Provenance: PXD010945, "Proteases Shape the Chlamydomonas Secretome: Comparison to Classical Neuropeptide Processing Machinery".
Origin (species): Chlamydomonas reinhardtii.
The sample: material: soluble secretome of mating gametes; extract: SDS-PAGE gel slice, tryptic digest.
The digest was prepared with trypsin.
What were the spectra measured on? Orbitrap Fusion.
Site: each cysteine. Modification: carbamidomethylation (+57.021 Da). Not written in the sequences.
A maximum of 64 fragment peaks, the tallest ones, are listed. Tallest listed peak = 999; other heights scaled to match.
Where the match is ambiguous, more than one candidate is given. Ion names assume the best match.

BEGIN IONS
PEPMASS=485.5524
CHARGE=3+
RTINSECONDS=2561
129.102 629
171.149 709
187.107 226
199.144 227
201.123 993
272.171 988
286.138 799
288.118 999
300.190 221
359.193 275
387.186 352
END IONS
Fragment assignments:
y5++ 359.19
b3 286.14
a2 129.10
Candidate sequences:
1. GVEAM(+15.99)M(+15.99)SEIYHR (60%)
Neutral mass: 1453.635 Da